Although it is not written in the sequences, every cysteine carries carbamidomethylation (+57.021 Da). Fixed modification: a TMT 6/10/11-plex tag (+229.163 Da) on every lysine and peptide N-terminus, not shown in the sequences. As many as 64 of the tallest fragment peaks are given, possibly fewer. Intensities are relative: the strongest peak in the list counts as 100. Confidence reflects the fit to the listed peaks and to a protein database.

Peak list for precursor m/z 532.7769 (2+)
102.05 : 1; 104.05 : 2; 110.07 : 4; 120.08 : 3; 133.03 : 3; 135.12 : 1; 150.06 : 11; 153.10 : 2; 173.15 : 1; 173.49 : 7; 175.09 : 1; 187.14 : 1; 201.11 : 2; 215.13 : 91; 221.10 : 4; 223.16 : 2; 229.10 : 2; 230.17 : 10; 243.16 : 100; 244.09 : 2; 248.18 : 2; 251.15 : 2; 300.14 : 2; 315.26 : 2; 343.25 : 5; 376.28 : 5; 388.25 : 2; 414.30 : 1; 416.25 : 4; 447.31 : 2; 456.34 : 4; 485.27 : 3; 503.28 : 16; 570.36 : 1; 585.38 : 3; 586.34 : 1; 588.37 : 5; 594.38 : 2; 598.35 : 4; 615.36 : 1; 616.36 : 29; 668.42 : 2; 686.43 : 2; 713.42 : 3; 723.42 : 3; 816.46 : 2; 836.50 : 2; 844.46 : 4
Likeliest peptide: WSLPMAM [99%]
Mods: only the fixed ones
Calculated monoisotopic mass: 1063.5397 Da
Share of listed intensity explained: 28%
Bonds covered: 6 of 6
Protein match: Succinate dehydrogenase cytochrome b560 subunit, mitochondrial (SDHC, D0VWV4)
Organism: Sus scrofa
Measured neutral mass: 1063.539 Da
Order not shown by the fragments: none
Peak assignments: Imm-M (104.05) | y1 (150.06) | y2 (221.10) | intact tag (230.17) | int PMA (300.14) | a1 (388.25) | b1 (416.25) | b2-H2O (485.27) | b2 (503.28) | a3 (588.37) | b3-H2O (598.35) | b3 (616.36) | b4 (713.42) | a5 (816.46) | b5 (844.46)

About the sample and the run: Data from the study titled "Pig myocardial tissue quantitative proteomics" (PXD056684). In terms of species, the sample is from Sus scrofa domesticus. The sample: strain: Large White; material: myocardial tissue. Proteins were proteolysed with trypsin. Instrument used: Orbitrap Fusion. Fragmentation used: HCD.